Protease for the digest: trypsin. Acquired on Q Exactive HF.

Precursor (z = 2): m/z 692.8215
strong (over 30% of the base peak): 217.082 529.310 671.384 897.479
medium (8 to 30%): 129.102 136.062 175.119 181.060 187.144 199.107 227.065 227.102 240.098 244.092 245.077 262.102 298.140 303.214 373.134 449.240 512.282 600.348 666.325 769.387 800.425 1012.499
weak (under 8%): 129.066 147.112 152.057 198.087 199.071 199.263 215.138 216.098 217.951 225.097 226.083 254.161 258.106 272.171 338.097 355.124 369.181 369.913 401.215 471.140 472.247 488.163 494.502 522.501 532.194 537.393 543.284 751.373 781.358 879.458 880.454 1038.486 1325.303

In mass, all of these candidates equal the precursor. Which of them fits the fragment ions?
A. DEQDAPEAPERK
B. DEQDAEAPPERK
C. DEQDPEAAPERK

C, i.e. DEQDPEAAPERK. Matched b and y ions: 10 for A, 9 for B and 12 for C.

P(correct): 99%
Fragment matches: 147.112 y1; 303.214 y2; 529.310 y4; 600.348 y5; 671.384 y6; 800.425 y7; 897.479 y8; 449.240 y8 2+; 1012.499 y9; 245.077 b2; 373.134 b3; 488.163 b4; 129.102 y1-H2O; 512.282 y4-NH3; 879.458 y8-H2O; 880.454 y8-NH3; 227.065 b2-H2O; 355.124 b3-H2O; 471.140 b4-NH3; 217.082 a2; 199.107 internal-PE-CO; 216.098 internal-QD-CO; 227.102 internal-PE; 240.098 internal-EQ-H2O; 244.092 internal-QD; 258.106 internal-EQ; 298.140 internal-PEA